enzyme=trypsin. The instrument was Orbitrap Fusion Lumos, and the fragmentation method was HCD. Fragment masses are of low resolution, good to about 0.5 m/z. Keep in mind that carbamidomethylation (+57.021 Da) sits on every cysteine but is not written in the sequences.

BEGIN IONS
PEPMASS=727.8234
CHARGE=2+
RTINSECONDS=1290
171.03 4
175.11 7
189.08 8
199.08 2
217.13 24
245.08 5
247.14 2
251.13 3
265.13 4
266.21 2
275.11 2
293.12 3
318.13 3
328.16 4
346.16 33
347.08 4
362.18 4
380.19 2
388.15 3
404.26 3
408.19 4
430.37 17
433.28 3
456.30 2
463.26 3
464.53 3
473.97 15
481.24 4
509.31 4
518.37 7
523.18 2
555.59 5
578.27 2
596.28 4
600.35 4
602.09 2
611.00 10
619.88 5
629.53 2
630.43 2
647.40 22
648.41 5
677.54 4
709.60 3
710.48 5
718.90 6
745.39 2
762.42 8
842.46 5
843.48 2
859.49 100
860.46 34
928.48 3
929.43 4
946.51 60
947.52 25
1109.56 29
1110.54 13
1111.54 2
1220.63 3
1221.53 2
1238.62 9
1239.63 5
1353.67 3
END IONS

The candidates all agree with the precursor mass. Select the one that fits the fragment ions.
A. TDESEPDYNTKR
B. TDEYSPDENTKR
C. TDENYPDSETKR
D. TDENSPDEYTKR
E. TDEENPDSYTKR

The answer is B. Matching b and y ions: 12 for A, 19 for B, 10 for C, 10 for D and 11 for E.

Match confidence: near certain, 99%
Fragment annotation: 859.49 (y7+) | 946.51 (y8+) | 860.46 (y7+ isotope) | 346.16 (b3+) | 1109.56 (y9+) | 947.52 (y8+ isotope) | 217.13 (b2+) | 647.40 (y5+) | 430.37 (y7++) | 473.97 (y8++) | 1110.54 (y9+ isotope) | 611.00 (y10-H2O++) | 1238.62 (y10+) | 189.08 (a2+) | 762.42 (y6+) | 518.37 (y4+) | 175.11 (y1+) | 718.90 (prec-H2O++) | 619.88 (y10++) | 842.46 (y7-NH3+) | 648.41 (y5+ isotope) | 1239.63 (y10+ isotope) | 509.31 (b4+) | 328.16 (b3-H2O+) | 929.43 (y8-NH3+) | 481.24 (a4+) | 596.28 (b5+) | 677.54 (y11++) | 928.48 (y8-H2O+) | 1353.67 (y11+) | 404.26 (y3+) | 318.13 (a3+) | 1220.63 (y10-H2O+) | 745.39 (y6-NH3+) | 630.43 (y5-NH3+) | 578.27 (b5-H2O+) | 199.08 (b2-H2O+) | 843.48 (y7-NH3+ isotope) | 629.53 (y5-H2O+)